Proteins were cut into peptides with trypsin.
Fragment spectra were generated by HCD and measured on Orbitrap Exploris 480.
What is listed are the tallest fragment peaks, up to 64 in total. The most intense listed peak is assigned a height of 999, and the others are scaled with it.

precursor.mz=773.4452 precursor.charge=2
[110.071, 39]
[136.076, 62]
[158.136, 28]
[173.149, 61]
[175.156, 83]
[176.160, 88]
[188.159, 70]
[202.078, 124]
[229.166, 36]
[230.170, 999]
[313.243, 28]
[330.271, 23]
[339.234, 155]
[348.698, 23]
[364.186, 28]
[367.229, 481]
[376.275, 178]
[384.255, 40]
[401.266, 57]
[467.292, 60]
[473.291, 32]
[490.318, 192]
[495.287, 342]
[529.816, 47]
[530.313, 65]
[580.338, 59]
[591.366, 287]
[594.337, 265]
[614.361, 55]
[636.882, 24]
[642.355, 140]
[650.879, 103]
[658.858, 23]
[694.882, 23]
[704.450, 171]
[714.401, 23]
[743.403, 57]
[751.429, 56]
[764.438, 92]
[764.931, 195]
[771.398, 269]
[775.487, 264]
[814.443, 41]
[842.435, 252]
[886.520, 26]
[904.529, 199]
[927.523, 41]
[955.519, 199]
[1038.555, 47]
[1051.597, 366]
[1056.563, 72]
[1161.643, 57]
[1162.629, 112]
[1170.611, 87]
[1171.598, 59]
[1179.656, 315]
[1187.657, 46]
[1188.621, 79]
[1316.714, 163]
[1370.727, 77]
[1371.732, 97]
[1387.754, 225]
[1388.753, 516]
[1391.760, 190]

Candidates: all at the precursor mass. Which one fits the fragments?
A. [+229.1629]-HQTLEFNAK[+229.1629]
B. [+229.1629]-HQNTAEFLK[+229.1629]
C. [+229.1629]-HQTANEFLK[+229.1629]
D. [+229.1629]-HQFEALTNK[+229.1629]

D, [+229.1629]-HQFEALTNK[+229.1629]. The number of matched b and y ions is 6 for A, 6 for B, 6 for C and 16 for D.

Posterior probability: 99%
Peaks accounted for: 230.170: tag ion, 367.229: b1, 1051.597: y7, 495.287: b2, 1179.656: y8, 591.366: y3, 771.398: b4, 775.487: y5, 842.435: b5, 904.529: y6, 955.519: b6, 764.931: prec-NH3²⁺, 490.318: y2, 376.275: y1, 704.450: y4, 339.234: a1, 642.355: b3, 1162.629: y8-NH3, 764.438: prec-H2O²⁺, 1170.611: b8, 1056.563: b7, 467.292: a2, 743.403: a4, 1161.643: y8-H2O, 614.361: a3, 1038.555: b7-H2O, 927.523: a6, 814.443: a5, 110.071: immonium H, 473.291: y2-NH3, 886.520: y6-H2O